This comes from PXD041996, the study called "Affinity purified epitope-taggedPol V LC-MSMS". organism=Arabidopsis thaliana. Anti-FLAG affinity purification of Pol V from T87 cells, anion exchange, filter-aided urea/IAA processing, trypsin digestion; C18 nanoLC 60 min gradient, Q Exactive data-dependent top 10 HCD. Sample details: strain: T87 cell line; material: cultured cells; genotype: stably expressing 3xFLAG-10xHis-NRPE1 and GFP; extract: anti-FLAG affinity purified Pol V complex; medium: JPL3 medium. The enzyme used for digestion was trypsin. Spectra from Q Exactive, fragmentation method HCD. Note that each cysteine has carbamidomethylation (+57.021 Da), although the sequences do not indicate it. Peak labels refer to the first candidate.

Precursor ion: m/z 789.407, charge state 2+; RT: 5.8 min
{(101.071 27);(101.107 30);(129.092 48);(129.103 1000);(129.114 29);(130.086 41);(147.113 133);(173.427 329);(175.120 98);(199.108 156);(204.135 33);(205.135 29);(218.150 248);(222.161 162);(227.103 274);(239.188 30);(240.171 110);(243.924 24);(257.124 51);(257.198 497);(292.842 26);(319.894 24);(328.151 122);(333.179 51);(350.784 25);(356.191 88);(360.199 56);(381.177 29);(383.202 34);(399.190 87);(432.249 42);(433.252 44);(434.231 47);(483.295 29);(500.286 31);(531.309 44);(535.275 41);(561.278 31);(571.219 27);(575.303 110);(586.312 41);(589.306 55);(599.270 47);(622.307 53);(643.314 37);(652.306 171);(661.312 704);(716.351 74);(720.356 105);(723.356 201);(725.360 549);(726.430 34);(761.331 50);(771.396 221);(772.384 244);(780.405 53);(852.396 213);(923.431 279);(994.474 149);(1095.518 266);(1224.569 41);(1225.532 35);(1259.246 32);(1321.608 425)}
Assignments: y1 at 147.113, y2 at 218.150, y4 at 434.231, y5 at 535.275, y6 at 622.307, y7 at 723.356, y8 at 852.396, y9 at 923.431, y10 at 994.474, y11 at 1095.518, y12 at 1224.569, y13 at 1321.608, y13++ at 661.312, y14++ at 725.360, b2 at 257.198, b4 at 483.295, b14++ at 716.351, y1-H2O at 129.103, y1-NH3 at 130.086, y13-H2O++ at 652.306, b2-H2O at 239.188, b2-NH3 at 240.171, a1 at 101.107, precursor-H2O++ at 780.405, int(PE-CO) at 199.108, int(PE) at 227.103, int(PET) at 328.151, int(PETA) at 399.190, int(PETAAE) at 599.270
Candidate: KKPETAAETSTSEAK
Conf.: 99%
Modifications: none
Intensity explained: 72%
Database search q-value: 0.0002
Measured neutral mass: 1576.799 Da
Residues the ladder does not order: S12-E13